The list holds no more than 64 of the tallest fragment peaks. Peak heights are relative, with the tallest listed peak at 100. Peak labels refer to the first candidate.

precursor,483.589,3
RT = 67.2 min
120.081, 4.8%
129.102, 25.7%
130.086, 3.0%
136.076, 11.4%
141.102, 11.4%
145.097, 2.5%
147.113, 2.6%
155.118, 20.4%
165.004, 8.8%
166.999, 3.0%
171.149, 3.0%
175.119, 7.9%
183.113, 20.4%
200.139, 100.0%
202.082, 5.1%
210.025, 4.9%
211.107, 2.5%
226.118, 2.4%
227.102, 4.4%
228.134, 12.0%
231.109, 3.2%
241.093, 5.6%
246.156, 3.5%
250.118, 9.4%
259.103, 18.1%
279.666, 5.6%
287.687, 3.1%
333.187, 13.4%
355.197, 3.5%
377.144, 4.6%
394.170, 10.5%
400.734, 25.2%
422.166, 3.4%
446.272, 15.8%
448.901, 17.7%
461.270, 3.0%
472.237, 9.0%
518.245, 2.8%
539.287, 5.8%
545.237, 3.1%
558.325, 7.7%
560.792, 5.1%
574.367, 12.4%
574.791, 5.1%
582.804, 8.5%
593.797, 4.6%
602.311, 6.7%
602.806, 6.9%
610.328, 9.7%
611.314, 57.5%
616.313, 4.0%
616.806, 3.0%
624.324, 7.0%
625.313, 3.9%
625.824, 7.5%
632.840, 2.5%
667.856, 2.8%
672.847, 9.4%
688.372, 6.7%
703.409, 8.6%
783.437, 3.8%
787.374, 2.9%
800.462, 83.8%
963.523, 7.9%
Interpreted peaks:
y1 +R: 175.12
y2 +A: 246.16
y3 +S: 333.19
y4 +L: 446.27
y5 +K: 574.37
y5^2: 287.69
y6 +E: 703.41
y7 +P: 800.46
y7^2: 400.73
y8 +Y: 963.52
y9^2 +N: 539.29
y10^2 +S: 582.80
y11^2 +G: 611.31
y12^2 +I: 667.86
b2 +NI: 228.13
y7-17: 783.44
y11-17^2: 602.81
b2-17: 211.11
a2: 200.14
internal-SN: 202.08
internal-PE: 227.10
internal-GSN-18: 241.09
internal-GSN: 259.10
internal-PEK: 355.20
internal-GSNY: 422.17
Y immonium: 136.08
Possible peptides:
  NIGSNYPEKLSAR | very high
Calculated monoisotopic mass: 1447.7419 Da
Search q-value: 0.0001
From protein: E3 ubiquitin-protein ligase RBBP6 (RBBP6, Q7Z6E9)
Protein positions: 893-905
Species: Homo sapiens
Observed mass: 1447.745 Da

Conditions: Species in the dataset: Homo sapiens and Mus musculus. The digestion used trypsin. Tandem mass spectra were obtained on Q Exactive.